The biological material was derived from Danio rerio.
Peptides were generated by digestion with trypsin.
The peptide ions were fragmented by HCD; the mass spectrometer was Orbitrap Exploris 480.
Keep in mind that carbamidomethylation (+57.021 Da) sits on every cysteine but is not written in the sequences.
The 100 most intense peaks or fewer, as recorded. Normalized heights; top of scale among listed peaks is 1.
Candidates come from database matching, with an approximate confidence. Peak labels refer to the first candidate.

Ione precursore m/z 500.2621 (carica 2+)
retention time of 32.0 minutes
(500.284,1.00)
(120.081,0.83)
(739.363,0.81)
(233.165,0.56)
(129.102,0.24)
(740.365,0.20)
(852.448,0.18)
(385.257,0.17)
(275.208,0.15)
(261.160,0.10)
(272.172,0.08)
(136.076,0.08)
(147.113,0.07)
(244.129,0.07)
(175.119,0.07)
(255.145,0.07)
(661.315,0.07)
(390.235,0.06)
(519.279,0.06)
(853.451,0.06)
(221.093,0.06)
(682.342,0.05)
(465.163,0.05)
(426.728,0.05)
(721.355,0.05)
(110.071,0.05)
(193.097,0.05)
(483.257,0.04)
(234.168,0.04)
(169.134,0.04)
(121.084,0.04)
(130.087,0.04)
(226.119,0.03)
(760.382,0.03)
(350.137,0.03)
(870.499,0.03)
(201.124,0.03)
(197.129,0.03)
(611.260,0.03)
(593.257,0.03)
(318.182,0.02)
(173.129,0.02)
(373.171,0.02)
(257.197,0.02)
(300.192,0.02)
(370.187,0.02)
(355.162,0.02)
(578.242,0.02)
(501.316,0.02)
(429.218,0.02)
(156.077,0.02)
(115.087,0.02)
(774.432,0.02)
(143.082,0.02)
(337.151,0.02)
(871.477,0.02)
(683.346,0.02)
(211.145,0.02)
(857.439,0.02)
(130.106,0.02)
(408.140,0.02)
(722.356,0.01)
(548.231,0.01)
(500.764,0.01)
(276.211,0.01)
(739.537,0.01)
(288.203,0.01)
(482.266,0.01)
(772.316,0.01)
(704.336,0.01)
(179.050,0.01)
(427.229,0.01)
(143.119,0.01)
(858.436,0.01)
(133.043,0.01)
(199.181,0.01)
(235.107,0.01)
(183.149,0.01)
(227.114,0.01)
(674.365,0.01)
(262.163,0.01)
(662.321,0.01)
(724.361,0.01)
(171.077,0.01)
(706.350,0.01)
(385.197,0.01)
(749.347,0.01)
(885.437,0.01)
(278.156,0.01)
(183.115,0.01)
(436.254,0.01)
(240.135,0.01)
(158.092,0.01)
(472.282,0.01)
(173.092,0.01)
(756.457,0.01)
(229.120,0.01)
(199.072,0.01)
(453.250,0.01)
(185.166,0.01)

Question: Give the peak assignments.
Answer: 147.113 y(1) +K; 275.208 y(2) +K; 390.235 y(3) +D; 519.279 y(4) +E; 682.342 y(5) +Y; 739.363 y(6) +G; 370.187 y(6)²⁺; 852.448 y(7) +L; 426.728 y(7)²⁺; 261.160 b(2) +FL; 318.182 b(3) +G; 129.102 y(1)-H2O; 130.087 y(1)-NH3; 257.197 y(2)-H2O; 721.355 y(6)-H2O; 233.165 a(2); 193.097 int(GY-CO); 221.093 int(GY); 244.129 int(DK); 350.137 int(GYE); 355.162 int(EDK-H2O); 373.171 int(EDK); 408.140 int(YED); 465.163 int(GYED); 120.081 F immonium; 136.076 Y immonium; 121.084 F immonium+i; 130.106 y(1)-H2O+i; 234.168 a(2)+i; 262.163 b(2)+i; 276.211 y(2)+i; 427.229 y(7)²⁺+i; 683.346 y(5)+i; 722.356 y(6)-H2O+i; 740.365 y(6)+i; 853.451 y(7)+i

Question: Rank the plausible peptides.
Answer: FLGYEDKK [confident, 99%]

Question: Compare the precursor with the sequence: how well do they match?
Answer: The calculated m/z equals 500.2609; accordingly, the error equals +2.3 ppm.

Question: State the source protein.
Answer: Lactoylglutathione lyase (glo1, Q6P696), residues 67 to 74.